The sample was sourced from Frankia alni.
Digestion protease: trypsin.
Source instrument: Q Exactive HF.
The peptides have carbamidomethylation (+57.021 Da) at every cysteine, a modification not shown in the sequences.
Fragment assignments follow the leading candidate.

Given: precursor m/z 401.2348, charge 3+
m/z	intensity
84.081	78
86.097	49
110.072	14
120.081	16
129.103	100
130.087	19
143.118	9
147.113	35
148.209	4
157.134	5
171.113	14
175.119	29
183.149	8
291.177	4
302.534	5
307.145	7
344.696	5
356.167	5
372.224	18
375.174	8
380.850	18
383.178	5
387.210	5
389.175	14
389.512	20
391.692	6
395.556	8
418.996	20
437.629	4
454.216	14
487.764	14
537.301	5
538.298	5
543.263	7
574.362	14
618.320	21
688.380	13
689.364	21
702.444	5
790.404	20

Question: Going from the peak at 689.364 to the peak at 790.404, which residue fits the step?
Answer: The gap equals 101.040 and corresponds to threonine (T), which has a residue mass of 101.048.

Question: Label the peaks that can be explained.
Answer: 147.113 = y1 +K, 618.320 = y5, 689.364 = y6 +A, 790.404 = y7 +T, 487.764 = y9^2+ +AL, 537.301 = y10^2+ +V, 129.103 = y1-H2O, 130.087 = y1-NH3, 395.556 = precursor-NH3^3+, 84.081 = Imm-K-NH3, 86.097 = Imm-L/I

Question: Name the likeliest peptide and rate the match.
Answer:
* KVALTAGEREK (prob. 99%)